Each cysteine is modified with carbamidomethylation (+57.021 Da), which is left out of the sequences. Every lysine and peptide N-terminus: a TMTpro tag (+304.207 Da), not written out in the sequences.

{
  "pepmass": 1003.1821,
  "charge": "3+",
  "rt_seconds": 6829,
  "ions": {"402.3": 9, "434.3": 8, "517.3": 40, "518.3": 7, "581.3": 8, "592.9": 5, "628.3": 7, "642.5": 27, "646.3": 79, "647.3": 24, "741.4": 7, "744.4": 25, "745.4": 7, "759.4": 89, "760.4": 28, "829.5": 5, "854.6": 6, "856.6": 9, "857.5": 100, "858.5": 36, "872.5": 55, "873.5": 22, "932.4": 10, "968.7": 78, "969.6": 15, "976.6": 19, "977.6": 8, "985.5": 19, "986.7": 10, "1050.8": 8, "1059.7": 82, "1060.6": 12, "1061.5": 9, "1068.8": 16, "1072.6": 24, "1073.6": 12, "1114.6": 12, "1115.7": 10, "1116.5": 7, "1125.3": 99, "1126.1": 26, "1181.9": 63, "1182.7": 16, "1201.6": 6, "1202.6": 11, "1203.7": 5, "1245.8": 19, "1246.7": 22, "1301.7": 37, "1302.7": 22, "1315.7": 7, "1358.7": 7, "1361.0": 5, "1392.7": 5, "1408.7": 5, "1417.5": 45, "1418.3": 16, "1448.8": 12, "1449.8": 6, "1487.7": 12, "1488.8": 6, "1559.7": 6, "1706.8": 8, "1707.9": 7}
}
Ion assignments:
ion	m/z
y3	402.3
y4	517.3
y5	646.3
y6	759.4
y7	872.5
y8	985.5
y9	1072.6
y10	1201.6
y11	1315.7
y13	1559.7
y14	1706.8
b1	434.3
b2	581.3
b3	744.4
b4	857.5
b7	1202.6
b8	1301.7
b9	1448.8
b13++	968.7
b15++	1068.8
b16++	1125.3
b17++	1181.9
b21++	1417.5
y5-H2O	628.3
y6-H2O	741.4
b15-H2O++	1059.7
a4	829.5
a5	976.6
y4 isotope	518.3
y5 isotope	647.3
b3 isotope	745.4
y6 isotope	760.4
b4 isotope	858.5
y7 isotope	873.5
y8 isotope	986.7
b7 isotope	1203.7
b8 isotope	1302.7
b9 isotope	1449.8
y14 isotope	1707.9
Proposed peptides:
1. EFYLFPTVFDENESLLLEDNIR - very strong
Chemical formula: C133[13C]7H208N28[15N]2O43; Precursor error: +1.9 ppm; Bond coverage: 17 of 21; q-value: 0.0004; Protein: Ceruloplasmin (CP, P00450); Protein positions: 577-598; Precursor neutral mass: 3006.524 Da

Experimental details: Origin (species): Homo sapiens. Sample conditions: material: retina (macular punch inferior to fovea); mixed in multiplex: post-mortem interval 12 h and 18 h, 7 donors; fraction: high pH fraction 26% acetonitrile. The digesting enzyme was trypsin. Mass spectrometer: Orbitrap Eclipse. Fragmentation method: CID. Fragment m/z values are accurate only to about 0.5.